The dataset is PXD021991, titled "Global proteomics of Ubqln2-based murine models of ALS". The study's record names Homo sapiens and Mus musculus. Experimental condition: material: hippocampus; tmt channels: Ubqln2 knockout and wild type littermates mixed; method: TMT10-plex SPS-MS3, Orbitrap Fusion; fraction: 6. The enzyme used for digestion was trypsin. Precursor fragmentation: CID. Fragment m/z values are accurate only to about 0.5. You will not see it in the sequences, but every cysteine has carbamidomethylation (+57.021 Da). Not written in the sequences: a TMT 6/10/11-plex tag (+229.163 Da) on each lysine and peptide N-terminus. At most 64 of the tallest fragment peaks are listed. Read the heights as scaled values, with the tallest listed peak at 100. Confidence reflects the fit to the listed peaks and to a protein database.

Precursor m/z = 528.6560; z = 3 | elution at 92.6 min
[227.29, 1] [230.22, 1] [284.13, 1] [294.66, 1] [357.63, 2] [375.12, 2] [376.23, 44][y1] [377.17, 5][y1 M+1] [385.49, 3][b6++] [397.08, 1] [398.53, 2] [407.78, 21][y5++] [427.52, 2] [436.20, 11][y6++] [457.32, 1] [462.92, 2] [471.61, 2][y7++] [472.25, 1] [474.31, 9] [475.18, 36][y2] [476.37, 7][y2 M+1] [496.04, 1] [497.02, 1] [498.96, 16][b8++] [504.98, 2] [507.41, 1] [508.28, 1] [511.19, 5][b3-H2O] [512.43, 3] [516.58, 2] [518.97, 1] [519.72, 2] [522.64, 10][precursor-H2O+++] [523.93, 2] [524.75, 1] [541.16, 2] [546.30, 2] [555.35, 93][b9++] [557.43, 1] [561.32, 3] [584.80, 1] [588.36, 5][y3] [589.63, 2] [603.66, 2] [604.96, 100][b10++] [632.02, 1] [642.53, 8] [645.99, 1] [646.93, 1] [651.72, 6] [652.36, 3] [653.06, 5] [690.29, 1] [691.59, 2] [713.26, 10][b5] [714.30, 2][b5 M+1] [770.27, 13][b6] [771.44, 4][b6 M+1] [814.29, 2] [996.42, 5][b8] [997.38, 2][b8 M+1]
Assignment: NQGLAGPELVK
Estimated probability: 99%
Theoretical neutral mass: 1582.9448 Da
Mass error: +0.8 ppm
Intensity explained: 82%
Bond coverage: 6 of 10
Protein match: Microtubule-associated protein 6 (Map6, Q7TSJ2)
Residues: 762-772
Organism: Mus musculus